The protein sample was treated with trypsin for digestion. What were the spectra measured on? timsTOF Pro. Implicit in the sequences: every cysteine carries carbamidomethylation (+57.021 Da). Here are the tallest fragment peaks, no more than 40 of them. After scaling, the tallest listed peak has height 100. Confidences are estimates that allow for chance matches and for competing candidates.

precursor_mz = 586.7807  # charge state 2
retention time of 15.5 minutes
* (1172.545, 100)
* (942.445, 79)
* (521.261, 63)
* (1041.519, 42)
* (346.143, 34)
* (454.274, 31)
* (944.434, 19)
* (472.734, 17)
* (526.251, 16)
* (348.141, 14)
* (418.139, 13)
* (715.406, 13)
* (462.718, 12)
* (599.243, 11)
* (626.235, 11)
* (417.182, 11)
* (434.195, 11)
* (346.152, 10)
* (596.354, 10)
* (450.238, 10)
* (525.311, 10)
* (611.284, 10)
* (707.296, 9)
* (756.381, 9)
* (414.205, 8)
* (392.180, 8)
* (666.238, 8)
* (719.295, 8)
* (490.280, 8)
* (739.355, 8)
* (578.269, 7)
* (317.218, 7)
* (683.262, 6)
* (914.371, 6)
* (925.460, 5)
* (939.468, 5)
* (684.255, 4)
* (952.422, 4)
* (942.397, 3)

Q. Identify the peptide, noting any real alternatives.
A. MVDACAAHGIK (confidence 99%)

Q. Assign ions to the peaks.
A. 317.218 = y3, 454.274 = y4, 525.311 = y5, 596.354 = y6, 756.381 = y7, 414.205 = y8²⁺, 942.445 = y9, 1041.519 = y10, 521.261 = y10²⁺, 346.143 = b3, 417.182 = b4, 719.295 = b7, 739.355 = y7-NH3, 462.718 = y9-H2O²⁺, 578.269 = precursor-NH3²⁺, 418.139 = int. DACA

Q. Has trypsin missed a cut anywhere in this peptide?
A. Count: 0.

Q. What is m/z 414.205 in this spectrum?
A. m/z: 414.205 | Ion: y8²⁺ | Description: the last 8 residues (ACAAHGIK), charge 2+

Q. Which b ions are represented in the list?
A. b3, b4 and b7.

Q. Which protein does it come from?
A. Citrate lyase beta subunit (CCNA_03094, A0A0H3CAR4), residues 235 to 245.